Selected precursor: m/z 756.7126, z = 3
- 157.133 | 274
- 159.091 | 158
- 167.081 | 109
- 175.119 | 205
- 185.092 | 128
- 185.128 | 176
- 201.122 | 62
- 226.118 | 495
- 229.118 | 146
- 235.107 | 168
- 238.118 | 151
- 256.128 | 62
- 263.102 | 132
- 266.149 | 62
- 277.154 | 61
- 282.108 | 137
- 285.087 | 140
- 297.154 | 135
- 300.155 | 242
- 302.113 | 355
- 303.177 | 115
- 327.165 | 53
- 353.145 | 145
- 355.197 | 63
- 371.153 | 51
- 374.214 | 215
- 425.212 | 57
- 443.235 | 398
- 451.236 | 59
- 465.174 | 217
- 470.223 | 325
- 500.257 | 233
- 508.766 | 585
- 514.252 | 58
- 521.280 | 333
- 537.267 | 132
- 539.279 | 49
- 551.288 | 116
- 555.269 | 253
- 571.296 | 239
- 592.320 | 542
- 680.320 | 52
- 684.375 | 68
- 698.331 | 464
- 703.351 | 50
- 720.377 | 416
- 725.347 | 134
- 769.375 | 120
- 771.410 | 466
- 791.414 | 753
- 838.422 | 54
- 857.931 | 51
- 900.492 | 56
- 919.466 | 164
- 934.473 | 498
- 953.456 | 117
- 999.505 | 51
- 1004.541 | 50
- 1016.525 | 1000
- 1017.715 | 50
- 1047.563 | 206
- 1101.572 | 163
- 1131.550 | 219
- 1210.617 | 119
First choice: AIDPSAPSVADLDPQAQAFAQR
Certainty: 0.99
Formula: C98H154N28O34 | Precursor mass error: -1.0 ppm | Intensity explained: 59% | Bonds covered: 13 of 21 | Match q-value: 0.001 | Protein match: NADH-quinone oxidoreductase subunit G (nuoG, Q9I0J6) | Organism: Pseudomonas aeruginosa | Precursor neutral mass: 2267.116 Da | Termini: one end was not made by the enzyme
Assignments: 157.133 a2; 167.081 PS-18 internal; 175.119 y1; 185.092 PS internal; 185.128 b2; 201.122 ID-28 internal; 226.118 PQ internal; 229.118 ID internal; 238.118 PSA-18 internal; 256.128 PSA internal; 297.154 PQA internal; 300.155 b3; 303.177 y2; 355.197 APSV internal; 371.153 DPSA internal; 374.214 y3; 425.212 PQAQ internal; 470.223 PSVAD internal; 500.257 y9-17^2+; 508.766 y9^2+; 521.280 y4; 537.267 b6-18; 539.279 PSAPSV internal; 592.320 y5; 703.351 y6-17; 720.377 y6; 791.414 y7; 838.422 b9; 919.466 y8; 999.505 y9-17; 1016.525 y9; 1131.550 y10

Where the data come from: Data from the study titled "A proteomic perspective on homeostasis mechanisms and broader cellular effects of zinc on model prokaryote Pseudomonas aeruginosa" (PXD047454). Organism: Pseudomonas aeruginosa PAO1. Conditions of this sample: material: cells; medium: M9 minimal medium; time: 16 h (mid-log phase). Cleaved with trypsin. Instrument | Q Exactive.